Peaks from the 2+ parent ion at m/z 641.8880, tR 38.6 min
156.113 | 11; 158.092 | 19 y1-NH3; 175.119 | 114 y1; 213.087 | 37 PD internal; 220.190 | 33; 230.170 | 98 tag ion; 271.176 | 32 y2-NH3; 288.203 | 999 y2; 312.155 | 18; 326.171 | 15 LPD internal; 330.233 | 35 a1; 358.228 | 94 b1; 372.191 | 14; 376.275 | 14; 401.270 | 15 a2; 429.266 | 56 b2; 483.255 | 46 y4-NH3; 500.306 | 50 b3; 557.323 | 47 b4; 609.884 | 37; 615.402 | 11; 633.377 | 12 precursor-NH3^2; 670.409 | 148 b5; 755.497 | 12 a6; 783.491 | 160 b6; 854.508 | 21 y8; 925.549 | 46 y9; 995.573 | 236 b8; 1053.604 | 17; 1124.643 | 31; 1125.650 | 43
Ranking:
* (tmt)-QAAGLLPDLR	99%
Modifications: a TMT 6/10/11-plex tag on the N-terminus; Matched intensity: 91%; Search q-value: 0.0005; From protein: Aspartate carbamoyltransferase (pyrB, A0ABX6NJ78); Protein's organism: Oceanidesulfovibrio marinus; Observed mass: 1281.761 Da

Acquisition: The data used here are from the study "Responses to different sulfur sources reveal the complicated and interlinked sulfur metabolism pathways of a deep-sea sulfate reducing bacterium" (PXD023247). The sample under study is from Oceanidesulfovibrio marinus. Recorded for this sample: run type: fraction series; strain: CS1; material: cells. The protease used was trypsin. Measured on Q Exactive Plus (HCD).